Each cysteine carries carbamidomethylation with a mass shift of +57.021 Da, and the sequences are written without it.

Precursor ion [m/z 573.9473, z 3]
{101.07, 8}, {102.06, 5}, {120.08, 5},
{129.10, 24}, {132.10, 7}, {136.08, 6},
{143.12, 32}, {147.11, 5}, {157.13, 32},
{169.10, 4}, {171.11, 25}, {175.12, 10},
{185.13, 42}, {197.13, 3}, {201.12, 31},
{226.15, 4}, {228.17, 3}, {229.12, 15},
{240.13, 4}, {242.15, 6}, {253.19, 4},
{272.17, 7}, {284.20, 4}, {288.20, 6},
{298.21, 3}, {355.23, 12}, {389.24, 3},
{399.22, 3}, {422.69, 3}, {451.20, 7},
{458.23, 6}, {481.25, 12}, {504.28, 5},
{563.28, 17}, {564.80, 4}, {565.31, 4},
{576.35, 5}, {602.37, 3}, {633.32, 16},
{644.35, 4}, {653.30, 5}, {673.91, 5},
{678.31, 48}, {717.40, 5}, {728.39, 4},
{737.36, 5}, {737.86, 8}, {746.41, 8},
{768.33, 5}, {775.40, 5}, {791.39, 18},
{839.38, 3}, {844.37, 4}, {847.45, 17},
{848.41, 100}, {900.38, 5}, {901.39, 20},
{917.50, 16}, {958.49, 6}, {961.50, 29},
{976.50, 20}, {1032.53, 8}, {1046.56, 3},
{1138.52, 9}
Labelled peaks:
201.12,a2
229.12,b2
175.12,y1
1138.52,y9
737.86,y12-NH3(2+)
101.07,Imm-Q
136.08,Imm-Y
102.06,Imm-E
737.36,y12-H2O(2+)
653.30,y4
768.33,y5
839.38,y6
Sequences that fit:
  DIQPKPTTADEWYR (prob. 0.90)
Elemental formula: C77H114N20O25
Precursor error: -3.7 ppm
Matched intensity: 15%
Backbone bonds with an ion: 6 of 13
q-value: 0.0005
Precursor neutral mass: 1718.820 Da
Order not fixed by the main ion series: D1-I2, Q3-K5, P6-T8, E11-Y13
Probable co-eluting peptide: LAIGIDSETAR, charge 2, m/z 573.31; its peaks: b2 185.13, b3 298.21, b4 355.23, y5 563.28, y6 678.31, y7 791.39, y8 848.41, y9 961.50, y10 1032.53

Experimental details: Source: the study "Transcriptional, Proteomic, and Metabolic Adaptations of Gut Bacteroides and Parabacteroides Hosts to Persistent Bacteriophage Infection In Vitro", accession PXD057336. Peptides were generated by digestion with trypsin. Acquisition details: instrument Orbitrap Exploris 480, fragmentation HCD.